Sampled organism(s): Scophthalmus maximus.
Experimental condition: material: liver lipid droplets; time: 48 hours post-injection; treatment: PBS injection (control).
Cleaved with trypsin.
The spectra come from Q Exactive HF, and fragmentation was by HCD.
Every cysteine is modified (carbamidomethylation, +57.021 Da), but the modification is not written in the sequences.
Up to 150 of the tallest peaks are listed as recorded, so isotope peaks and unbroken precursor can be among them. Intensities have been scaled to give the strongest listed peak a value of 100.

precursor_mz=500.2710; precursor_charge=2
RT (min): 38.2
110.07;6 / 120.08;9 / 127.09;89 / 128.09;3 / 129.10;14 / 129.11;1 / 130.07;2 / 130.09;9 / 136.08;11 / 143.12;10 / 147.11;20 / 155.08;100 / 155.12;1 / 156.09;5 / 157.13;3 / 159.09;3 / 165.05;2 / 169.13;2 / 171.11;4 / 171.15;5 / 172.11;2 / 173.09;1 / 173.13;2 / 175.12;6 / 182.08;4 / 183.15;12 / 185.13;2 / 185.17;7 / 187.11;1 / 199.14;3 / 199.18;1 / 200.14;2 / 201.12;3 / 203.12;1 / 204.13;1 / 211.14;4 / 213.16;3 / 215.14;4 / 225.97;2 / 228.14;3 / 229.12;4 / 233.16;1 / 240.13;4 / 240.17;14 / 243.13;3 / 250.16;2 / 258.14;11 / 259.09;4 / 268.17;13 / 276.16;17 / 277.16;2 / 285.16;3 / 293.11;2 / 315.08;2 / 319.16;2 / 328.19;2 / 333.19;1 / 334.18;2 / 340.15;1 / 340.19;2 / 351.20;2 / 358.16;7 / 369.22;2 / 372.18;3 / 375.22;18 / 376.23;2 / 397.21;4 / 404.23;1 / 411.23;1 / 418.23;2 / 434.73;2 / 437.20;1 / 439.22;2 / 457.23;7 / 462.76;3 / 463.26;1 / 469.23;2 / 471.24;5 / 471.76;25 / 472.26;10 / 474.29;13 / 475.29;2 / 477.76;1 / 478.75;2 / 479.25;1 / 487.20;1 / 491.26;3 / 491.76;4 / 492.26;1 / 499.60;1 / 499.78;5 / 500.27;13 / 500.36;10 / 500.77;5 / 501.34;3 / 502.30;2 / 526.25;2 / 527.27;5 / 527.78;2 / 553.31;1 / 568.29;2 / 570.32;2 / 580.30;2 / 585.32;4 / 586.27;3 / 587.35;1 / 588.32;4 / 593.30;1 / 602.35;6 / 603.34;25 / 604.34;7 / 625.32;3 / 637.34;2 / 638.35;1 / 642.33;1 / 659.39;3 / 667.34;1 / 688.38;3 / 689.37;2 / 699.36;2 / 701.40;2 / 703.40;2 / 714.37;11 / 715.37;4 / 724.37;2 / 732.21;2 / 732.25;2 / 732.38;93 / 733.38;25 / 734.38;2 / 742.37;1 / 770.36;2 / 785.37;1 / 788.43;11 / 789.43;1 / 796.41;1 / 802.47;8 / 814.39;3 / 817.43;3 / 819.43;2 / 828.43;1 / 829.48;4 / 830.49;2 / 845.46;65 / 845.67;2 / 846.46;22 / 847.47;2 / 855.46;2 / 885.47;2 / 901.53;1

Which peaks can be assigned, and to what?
[(127.09, "a2"), (128.09, "a2 iso1"), (129.10, "y1-H2O"), (130.09, "y1-NH3"), (147.11, "y1"), (155.08, "b2"), (156.09, "b2 iso1"), (171.15, "internal VV-CO"), (183.15, "internal PI-CO"), (199.14, "internal VV"), (201.12, "internal EV-CO"), (211.14, "internal PI"), (215.14, "internal IE-CO"), (229.12, "internal EV"), (240.17, "a3"), (243.13, "internal IE"), (250.16, "b3-H2O"), (258.14, "y2-H2O"), (259.09, "internal EE"), (268.17, "b3"), (276.16, "y2"), (277.16, "y2 iso1"), (328.19, "internal EVV"), (358.16, "internal EEV"), (369.22, "a4"), (372.18, "internal IEE"), (375.22, "y3"), (376.23, "y3 iso1"), (397.21, "b4"), (457.23, "internal EEVV"), (462.76, "y8-H2O 2+"), (463.26, "y8-H2O 2+ iso1"), (469.23, "internal PIEE"), (471.24, "internal IEEV"), (471.76, "y8 2+"), (472.26, "y8 2+ iso1"), (474.29, "y4"), (475.29, "y4 iso1"), (491.26, "p-H2O 2+"), (491.76, "p-NH3 2+"), (500.27, "p 2+"), (500.77, "p 2+ iso1"), (526.25, "b5"), (568.29, "internal PIEEV"), (585.32, "y5-H2O"), (603.34, "y5"), (604.34, "y5 iso1"), (625.32, "b6"), (714.37, "y6-H2O"), (715.37, "y6-H2O iso1"), (732.38, "y6"), (733.38, "y6 iso1"), (734.38, "y6 iso2"), (828.43, "y7-NH3"), (845.46, "y7"), (846.46, "y7 iso1"), (847.47, "y7 iso2")]

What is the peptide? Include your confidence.
GPIEEVVEK (99%)

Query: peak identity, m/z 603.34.
The annotation at m/z 603.34 is y5, which stands for the last 5 residues (EVVEK), charge 1+.

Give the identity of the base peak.
Identity of m/z 155.08: b2 - the first 2 residues (GP), charge 1+.

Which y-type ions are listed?
y1, y2, y3, y4, y5, y6, y7 and y8.